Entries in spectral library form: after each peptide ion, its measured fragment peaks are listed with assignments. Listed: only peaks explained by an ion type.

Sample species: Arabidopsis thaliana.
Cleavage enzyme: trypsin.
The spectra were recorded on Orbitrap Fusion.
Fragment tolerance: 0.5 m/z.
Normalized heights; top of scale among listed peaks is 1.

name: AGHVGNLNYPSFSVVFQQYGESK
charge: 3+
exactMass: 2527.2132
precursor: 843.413
masses: [136.10,234.22,345.12,420.23,463.73,583.34,711.43,763.39,764.50,772.09,821.34,839.35,909.45,926.41,927.48,964.56,969.42,986.38,1083.47,1085.47,1086.52,1271.69]
heights: [0.49,0.24,0.14,0.26,0.32,0.36,0.53,0.56,0.31,0.17,0.21,0.26,0.19,1.00,0.42,0.18,0.16,0.60,0.18,0.86,0.29,0.15]
annotation: ["immonium Y","y_2","y_3-H2O","y_4","b_9^2","y_5","y_6","b_8","b_8 isotope","b_15^2","y_7-H2O","y_7","b_17^2 or b_9-NH3","b_9","b_9 isotope","b_18-H2O^2","y_8-NH3","y_8","b_20^2","y_9","y_9 isotope","y_11"]
Match confidence: confident

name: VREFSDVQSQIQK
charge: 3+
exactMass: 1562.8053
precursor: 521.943
masses: [147.19,239.20,257.25,275.23,357.33,388.33,532.27,585.38,603.41,604.41,619.37,731.48,732.45,734.36,735.34,833.41,834.44]
heights: [0.14,0.07,0.07,0.11,0.14,0.14,0.05,0.07,0.33,0.14,0.07,0.25,0.13,1.00,0.58,0.22,0.06]
annotation: ["y_1","b_2-NH3","y_2-H2O","y_2","a_3 or y_6-H2O^2","y_3","b_4","y_5-H2O","y_5","y_5 isotope","b_5","y_6","y_6 isotope","b_6","b_6 isotope","b_7","b_7 isotope"]
Match confidence: confident

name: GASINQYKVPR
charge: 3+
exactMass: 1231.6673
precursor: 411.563
masses: [129.21,136.12,175.12,255.16,272.21,371.21,395.90,452.91,499.42,553.02,662.46,663.46,790.45,904.60,905.58]
heights: [1.00,0.23,0.39,0.12,0.64,0.42,0.16,0.41,0.42,0.20,0.64,0.29,0.20,0.40,0.22]
annotation: ["b_2","immonium Y","y_1","y_2-NH3","y_2","y_3","y_6^2","y_7^2","y_4","y_9^2","y_5","y_5 isotope","y_6","y_7","y_7 isotope"]
Match confidence: confident

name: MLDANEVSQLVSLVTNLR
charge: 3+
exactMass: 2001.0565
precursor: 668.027
masses: [175.10,216.14,217.18,245.16,271.23,360.07,385.32,402.28,503.33,504.27,545.27,602.35,603.34,657.30,674.23,675.19,715.57,716.49,756.36,773.41,774.33,784.50,802.53,803.50,860.38,901.54,902.55,970.44,971.47,972.52,988.44,989.50,1014.76,1015.77,1101.57,1102.53,1229.72]
heights: [0.13,0.12,0.17,0.08,0.05,0.11,0.07,0.09,0.40,0.13,0.06,0.53,0.19,0.06,0.23,0.07,0.22,0.11,0.07,0.13,0.05,0.05,1.00,0.53,0.06,0.43,0.20,0.06,0.10,0.04,0.13,0.05,0.12,0.06,0.10,0.06,0.05]
annotation: ["y_1","b_4^2","a_2","b_2","y_2-NH3","b_3","y_3-NH3","y_3","y_4","y_4 isotope","b_5","y_5","y_5 isotope","b_6-NH3","b_6","b_6 isotope","y_6","y_6 isotope","b_7-NH3","b_7","b_7 isotope","y_7-H2O","y_7","y_7 isotope","b_8","y_8","y_8 isotope","b_9-H2O","b_9-NH3","b_9-NH3 isotope","b_9","b_9 isotope","y_9","y_9 isotope","b_10","b_10 isotope","y_11"]
Match confidence: confident